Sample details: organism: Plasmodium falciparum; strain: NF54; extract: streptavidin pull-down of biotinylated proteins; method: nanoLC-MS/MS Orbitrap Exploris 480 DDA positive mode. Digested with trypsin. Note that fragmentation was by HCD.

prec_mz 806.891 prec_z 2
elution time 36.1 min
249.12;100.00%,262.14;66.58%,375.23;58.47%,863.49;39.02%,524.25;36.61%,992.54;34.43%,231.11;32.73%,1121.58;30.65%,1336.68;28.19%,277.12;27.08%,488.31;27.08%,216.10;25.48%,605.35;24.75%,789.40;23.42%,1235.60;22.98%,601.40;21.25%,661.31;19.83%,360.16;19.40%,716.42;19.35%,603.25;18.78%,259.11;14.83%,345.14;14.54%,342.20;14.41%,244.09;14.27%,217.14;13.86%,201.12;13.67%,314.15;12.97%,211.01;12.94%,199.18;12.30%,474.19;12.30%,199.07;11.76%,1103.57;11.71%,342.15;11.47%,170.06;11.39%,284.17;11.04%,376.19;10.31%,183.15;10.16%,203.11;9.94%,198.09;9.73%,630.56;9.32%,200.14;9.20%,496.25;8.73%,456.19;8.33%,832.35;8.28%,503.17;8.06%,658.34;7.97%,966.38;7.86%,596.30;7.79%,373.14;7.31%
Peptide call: EFTNEEFDLIIDK (confident, 99%)
Calculated monoisotopic mass: 1611.7668 Da | Cleavages seen: 9 of 12 | Precursor neutral mass: 1611.767 Da | Order taken from the database: E1-F2, T3-N4, D12-K13
Fragment annotation: 262.14 y2 | 375.23 y3 | 488.31 y4 | 601.40 y5 | 716.42 y6 | 863.49 y7 | 992.54 y8 | 1121.58 y9 | 1336.68 y11 | 277.12 b2 | 1103.57 y9-H2O | 259.11 b2-H2O | 360.16 b3-H2O | 603.25 b5-H2O | 249.12 a2 | 198.09 int(TN-H2O) | 216.10 int(TN) | 244.09 int(NE) | 345.14 int(TNE) | 373.14 int(NEE) | 376.19 int(FDL)